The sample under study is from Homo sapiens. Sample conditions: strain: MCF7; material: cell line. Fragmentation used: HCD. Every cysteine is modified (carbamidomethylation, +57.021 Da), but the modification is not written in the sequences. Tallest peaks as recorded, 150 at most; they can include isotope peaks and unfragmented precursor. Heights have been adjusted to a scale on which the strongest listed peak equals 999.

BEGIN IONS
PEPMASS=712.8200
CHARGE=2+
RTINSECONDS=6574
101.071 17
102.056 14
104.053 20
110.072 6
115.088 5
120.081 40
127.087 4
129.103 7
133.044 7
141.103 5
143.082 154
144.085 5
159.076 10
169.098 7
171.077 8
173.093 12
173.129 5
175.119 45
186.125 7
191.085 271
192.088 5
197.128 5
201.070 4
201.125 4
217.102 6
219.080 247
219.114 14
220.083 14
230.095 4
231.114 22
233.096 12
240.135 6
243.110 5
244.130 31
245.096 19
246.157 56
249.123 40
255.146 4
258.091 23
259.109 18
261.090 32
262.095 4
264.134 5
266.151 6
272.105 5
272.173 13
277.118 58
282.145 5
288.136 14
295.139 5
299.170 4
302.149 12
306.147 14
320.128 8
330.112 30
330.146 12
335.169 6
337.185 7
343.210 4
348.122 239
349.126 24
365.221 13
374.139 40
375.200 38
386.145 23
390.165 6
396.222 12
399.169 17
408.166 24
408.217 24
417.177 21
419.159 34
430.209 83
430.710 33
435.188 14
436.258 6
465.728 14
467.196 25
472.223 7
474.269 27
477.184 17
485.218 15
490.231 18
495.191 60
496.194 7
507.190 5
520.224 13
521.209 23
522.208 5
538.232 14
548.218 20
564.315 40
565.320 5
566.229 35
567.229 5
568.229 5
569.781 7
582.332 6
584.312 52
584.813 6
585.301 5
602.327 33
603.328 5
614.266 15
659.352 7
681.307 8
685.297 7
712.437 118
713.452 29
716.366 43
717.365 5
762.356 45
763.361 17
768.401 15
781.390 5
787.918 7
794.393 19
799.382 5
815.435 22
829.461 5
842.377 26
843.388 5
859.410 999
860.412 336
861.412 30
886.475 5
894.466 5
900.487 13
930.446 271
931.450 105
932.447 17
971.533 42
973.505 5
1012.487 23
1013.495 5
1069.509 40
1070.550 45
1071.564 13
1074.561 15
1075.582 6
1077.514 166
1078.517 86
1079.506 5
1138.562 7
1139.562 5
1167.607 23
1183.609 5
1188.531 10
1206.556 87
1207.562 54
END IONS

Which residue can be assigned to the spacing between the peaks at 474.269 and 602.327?
Observed difference: 128.058. Matching residue: glutamine (Q). Residue mass: 128.059.

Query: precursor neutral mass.
By the relation M = (m/z − 1.00728) × 2, M is 1423.625 Da.

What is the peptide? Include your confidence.
1. SMEFAPCQVEAR [99%]

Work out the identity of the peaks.
175.119 y1 +R | 246.157 y2 +A | 375.200 y3 +E | 474.269 y4 +V | 602.327 y5 +Q | 762.356 y6 +C | 859.410 y7 +P | 430.209 y7++ | 930.446 y8 +A | 465.728 y8++ | 1077.514 y9 +F | 1206.556 y10 +E | 219.080 b2 +SM | 348.122 b3 +E | 495.191 b4 +F | 566.229 b5 +A | 584.312 y5-H2O | 585.301 y5-NH3 | 842.377 y7-NH3 | 201.070 b2-H2O | 330.112 b3-H2O | 477.184 b4-H2O | 548.218 b5-H2O | 191.085 a2 | 320.128 a3 | 467.196 a4 | 538.232 a5 | 141.103 internal AP-CO | 169.098 internal AP | 219.114 internal FA | 230.095 internal PC-CO | 233.096 internal ME-CO | 249.123 internal EF-CO | 258.091 internal PC | 259.109 internal EF-H2O | 261.090 internal ME | 277.118 internal EF | 485.218 internal PCQV | 685.297 internal PCQVEA | 101.071 imm Q | 102.056 imm E | 104.053 imm M | 120.081 imm F | 133.044 imm C(cam) | 192.088 a2 iso1 | 220.083 b2 iso1 | 262.095 internal ME iso1 | 349.126 b3 iso1 | 430.710 y7++ iso1 | 496.194 b4 iso1 | 567.229 b5 iso1 | 603.328 y5 iso1 | 763.361 y6 iso1 | 843.388 y7-NH3 iso1 | 860.412 y7 iso1 | 861.412 y7 iso2 | 931.450 y8 iso1 | 932.447 y8 iso2 | 1078.517 y9 iso1 | 1207.562 y10 iso1

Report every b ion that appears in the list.
b2, b3, b4 and b5.

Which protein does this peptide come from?
Nuclear pore membrane glycoprotein 210 (NUP210, Q8TEM1), residues 537 to 548.

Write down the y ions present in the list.
y1, y2, y3, y4, y5, y6, y7, y8, y9 and y10.

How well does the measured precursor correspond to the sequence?
Against the calculated m/z of 712.8185, the error is +2.1 ppm.